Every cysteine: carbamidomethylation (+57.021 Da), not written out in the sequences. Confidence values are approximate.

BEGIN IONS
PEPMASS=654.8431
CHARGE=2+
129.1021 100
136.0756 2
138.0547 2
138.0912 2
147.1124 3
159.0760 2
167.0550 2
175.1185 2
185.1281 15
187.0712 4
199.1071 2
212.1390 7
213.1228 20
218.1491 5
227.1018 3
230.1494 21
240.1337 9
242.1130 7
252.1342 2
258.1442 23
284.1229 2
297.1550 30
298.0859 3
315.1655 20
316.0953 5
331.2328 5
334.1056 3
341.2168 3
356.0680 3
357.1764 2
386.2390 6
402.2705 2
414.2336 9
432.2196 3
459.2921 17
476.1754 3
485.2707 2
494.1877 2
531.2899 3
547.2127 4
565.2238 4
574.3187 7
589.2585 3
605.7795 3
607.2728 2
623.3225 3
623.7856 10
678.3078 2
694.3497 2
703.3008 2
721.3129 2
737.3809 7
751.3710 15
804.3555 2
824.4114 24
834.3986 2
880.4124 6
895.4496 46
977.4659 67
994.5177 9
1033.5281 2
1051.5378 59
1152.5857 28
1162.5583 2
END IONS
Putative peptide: (+43.01)-ITGVASYDGAIAK - 0.75
Neutral mass: 1307.672 Da
Peak annotations: 147.1124: y1+ | 218.1491: y2+ | 331.2328: y3+ | 402.2705: y4+ | 459.2921: y5+ | 574.3187: y6+ | 737.3809: y7+ | 824.4114: y8+ | 895.4496: y9+ | 994.5177: y10+ | 1051.5378: y11+ | 1152.5857: y12+ | 258.1442: b2+ | 315.1655: b3+ | 414.2336: b4+ | 485.2707: b5+ | 1033.5281: y11-H2O+ | 240.1337: b2-H2O+ | 297.1550: b3-H2O+ | 129.1021: a1+ | 230.1494: a2+ | 386.2390: a4+ | 159.0760: int(TG) | 185.1281: int(AI) | 357.1764: int(DGAI) | 136.0756: immonium Y

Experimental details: Source organism: Flavobacterium johnsoniae. Sample details: strain: CJ1827 (streptomycin-resistant derivative of ATCC 17061); material: cell lysate; medium: Casitone Yeast Extract (CYE); extract: anti-GFP co-immunoprecipitation after DSSO cross-linking. Cleaved with trypsin. The data come from Q Exactive Plus. Peaks come from MaxQuant's processed lists, in which most multiply charged fragments are given as 1+.